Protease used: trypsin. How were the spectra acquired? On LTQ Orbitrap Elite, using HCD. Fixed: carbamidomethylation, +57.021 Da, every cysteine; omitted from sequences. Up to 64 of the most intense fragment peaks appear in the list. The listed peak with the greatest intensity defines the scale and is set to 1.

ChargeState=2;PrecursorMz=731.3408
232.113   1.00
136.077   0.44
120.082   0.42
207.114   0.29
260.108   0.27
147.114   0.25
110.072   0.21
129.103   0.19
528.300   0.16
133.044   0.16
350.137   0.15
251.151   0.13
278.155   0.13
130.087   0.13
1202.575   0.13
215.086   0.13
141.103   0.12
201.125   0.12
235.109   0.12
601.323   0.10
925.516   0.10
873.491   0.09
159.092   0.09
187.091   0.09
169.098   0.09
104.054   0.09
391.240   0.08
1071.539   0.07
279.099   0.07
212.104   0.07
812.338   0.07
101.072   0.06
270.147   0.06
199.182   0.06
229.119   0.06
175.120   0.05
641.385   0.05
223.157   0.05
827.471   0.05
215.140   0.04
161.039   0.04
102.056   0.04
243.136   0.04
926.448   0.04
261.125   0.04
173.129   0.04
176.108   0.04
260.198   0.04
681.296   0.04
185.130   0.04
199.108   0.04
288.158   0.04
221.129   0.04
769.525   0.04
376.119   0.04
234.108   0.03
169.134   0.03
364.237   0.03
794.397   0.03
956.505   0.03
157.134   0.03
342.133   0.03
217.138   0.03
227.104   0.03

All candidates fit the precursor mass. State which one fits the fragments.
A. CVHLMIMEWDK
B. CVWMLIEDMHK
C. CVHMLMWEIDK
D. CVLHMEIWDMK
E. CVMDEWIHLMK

CVMDEWIHLMK, option E. Series b and y, matched ions: 3 for A, 3 for B, 3 for C, 4 for D and 10 for E.

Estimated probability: 0.99
Annotated peaks: 102.056 (immonium E), 104.054 (immonium M), 110.072 (immonium H), 129.103 (y1-18), 130.087 (y1-17), 133.044 (a1), 147.114 (y1), 159.092 (immonium W), 223.157 (internal IH-28), 232.113 (a2), 251.151 (internal IH), 260.108 (b2), 278.155 (y2), 364.237 (internal IHL), 376.119 (internal MDE), 391.240 (y3), 528.300 (y4), 641.385 (y5), 827.471 (y6), 956.505 (y7), 1071.539 (y8), 1202.575 (y9)